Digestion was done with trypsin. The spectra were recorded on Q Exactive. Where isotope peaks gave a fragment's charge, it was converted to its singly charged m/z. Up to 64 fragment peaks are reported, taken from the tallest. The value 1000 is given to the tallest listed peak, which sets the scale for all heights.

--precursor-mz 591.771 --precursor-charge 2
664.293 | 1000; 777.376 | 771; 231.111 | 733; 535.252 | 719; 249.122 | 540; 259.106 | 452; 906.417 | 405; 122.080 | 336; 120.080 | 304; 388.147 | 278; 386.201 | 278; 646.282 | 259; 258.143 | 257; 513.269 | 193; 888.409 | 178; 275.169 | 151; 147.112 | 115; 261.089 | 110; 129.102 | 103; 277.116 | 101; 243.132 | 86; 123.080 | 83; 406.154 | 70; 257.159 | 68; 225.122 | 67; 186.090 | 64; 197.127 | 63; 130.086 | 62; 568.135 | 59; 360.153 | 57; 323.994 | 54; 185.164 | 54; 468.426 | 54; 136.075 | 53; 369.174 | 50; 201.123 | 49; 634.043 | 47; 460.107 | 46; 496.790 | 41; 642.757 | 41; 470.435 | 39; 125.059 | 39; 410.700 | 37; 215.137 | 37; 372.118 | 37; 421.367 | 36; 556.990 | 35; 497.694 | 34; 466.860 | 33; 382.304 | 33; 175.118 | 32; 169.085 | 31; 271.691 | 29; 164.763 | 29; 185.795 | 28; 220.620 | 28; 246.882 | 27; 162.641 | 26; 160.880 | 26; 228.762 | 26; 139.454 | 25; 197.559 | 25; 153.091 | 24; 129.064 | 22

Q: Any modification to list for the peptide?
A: No modifications to list.

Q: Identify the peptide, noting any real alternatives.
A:
  EFELEMEQK [confident]

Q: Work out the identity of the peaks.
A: 664.293 -> y5+ | 777.376 -> y6+ | 535.252 -> y4+ | 249.122 -> a2+ | 259.106 -> b2-H2O+ | 906.417 -> y7+ | 120.080 -> Imm-F | 388.147 -> b3-H2O+ | 386.201 -> y3-H2O+ | 646.282 -> y5-H2O+ | 258.143 -> y2-NH3+ | 888.409 -> y7-H2O+ | 275.169 -> y2+ | 147.112 -> y1+ | 261.089 -> int(EM) | 129.102 -> y1-H2O+ | 277.116 -> b2+ | 243.132 -> int(EL) | 406.154 -> b3+ | 257.159 -> y2-H2O+ | 225.122 -> int(EL-H2O) | 130.086 -> y1-NH3+ | 215.137 -> int(EL-CO)

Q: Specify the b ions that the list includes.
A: b2 and b3.

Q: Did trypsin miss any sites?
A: None present.

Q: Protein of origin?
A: Protein CROWDED NUCLEI 1 (CRWN1, F4HRT5), residues 355 to 363 (other genes whose proteins hold it: 2).

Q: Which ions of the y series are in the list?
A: y1, y2, y4, y5, y6 and y7.